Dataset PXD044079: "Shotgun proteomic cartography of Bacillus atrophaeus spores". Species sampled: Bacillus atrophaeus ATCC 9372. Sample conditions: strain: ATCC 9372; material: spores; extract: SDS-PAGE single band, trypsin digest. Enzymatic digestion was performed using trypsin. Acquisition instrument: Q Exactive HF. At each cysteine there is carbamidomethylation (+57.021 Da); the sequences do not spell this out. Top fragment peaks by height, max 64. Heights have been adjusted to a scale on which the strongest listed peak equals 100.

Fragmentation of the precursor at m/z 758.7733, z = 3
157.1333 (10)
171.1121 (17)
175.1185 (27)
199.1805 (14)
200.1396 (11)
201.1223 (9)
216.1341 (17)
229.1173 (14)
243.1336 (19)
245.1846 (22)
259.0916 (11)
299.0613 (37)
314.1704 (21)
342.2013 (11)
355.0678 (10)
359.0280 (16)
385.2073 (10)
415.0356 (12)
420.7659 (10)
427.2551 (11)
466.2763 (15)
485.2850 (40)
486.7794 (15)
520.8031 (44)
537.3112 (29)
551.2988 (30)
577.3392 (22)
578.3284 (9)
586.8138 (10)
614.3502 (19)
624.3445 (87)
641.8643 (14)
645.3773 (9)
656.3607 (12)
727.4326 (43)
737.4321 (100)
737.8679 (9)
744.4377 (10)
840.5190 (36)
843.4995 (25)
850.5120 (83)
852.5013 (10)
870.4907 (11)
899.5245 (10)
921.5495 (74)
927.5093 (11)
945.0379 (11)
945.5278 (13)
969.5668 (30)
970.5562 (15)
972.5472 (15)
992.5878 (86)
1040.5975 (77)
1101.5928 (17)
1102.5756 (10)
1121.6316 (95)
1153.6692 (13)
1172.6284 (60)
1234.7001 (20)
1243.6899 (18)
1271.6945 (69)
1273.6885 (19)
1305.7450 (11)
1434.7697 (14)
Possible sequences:
1. GISKDIIIEAIEAALISAYKR (99%)
Calculated monoisotopic mass: 2273.2995 Da; Share of listed intensity explained: 66%; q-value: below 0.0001; Observed mass: 2273.298 Da; Order not shown by the fragments: G1-I2, S3-K4, D5-I6, Y19-K20
Fragment matches: 171.1121 (b2), 175.1185 (y1), 201.1223 (int. IS), 216.1341 (int. SK), 229.1173 (int. DI), 243.1336 (int. IE), 314.1704 (int. IEA), 342.2013 (int. DII), 385.2073 (int. AIEA), 420.7659 (b8^2), 427.2551 (int. IIEA), 466.2763 (y3), 485.2850 (b9^2), 520.8031 (b10^2), 537.3112 (y4), 577.3392 (b11^2), 614.3502 (b6), 624.3445 (y5), 641.8643 (b12^2), 727.4326 (b7), 737.4321 (y6), 840.5190 (b8), 850.5120 (y7), 921.5495 (y8), 945.0379 (y17^2), 969.5668 (b9), 992.5878 (y9), 1040.5975 (b10), 1121.6316 (y10), 1153.6692 (b11), 1234.7001 (y11), 1305.7450 (y12)
Likely co-fragmented peptide: FRLVEVVEEAVII (2+), giving 245.1846 (y2), 744.4377 (b6), 972.5472 (b8), 1101.5928 (b9), 1172.6284 (b10), 1271.6945 (b11)